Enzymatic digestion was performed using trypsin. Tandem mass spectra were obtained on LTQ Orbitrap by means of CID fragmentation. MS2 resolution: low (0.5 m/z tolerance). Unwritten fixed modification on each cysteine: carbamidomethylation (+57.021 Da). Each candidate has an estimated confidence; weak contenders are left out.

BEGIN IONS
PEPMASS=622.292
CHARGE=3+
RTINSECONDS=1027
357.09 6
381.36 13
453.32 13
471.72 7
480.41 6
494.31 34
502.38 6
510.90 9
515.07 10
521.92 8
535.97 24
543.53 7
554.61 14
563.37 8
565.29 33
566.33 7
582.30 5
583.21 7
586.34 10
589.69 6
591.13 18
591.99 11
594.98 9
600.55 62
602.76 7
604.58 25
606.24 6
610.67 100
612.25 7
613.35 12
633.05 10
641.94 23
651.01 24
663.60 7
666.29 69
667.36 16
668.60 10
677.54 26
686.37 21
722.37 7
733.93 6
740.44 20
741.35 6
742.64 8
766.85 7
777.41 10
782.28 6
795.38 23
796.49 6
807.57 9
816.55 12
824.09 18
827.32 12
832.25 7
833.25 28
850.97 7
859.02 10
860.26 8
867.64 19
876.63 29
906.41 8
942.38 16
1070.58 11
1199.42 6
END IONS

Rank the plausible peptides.
ISDSHTVSDQETALM[+15.9949]SK
Estimated confidence: very high
Competing matches: -

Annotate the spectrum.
[(381.36, "y3"), (453.32, "y8-H2O^2"), (471.72, "b9^2"), (494.31, "y4"), (510.90, "y9-H2O^2"), (535.97, "b10^2"), (563.37, "y10^2"), (565.29, "y5"), (566.33, "y5 M+1"), (600.55, "b11^2"), (641.94, "b12-H2O^2"), (651.01, "b12^2"), (663.60, "y12^2"), (666.29, "y6"), (667.36, "y6 M+1"), (677.54, "b13-H2O^2"), (686.37, "b13^2"), (722.37, "b7-H2O"), (733.93, "b14-H2O^2"), (740.44, "b7"), (741.35, "b7 M+1"), (777.41, "y7-H2O"), (795.38, "y7"), (796.49, "y7 M+1"), (807.57, "b15-H2O^2"), (816.55, "b15^2"), (827.32, "b8"), (833.25, "y15^2"), (850.97, "b16-H2O^2"), (876.63, "y16^2"), (942.38, "b9"), (1070.58, "b10"), (1199.42, "b11")]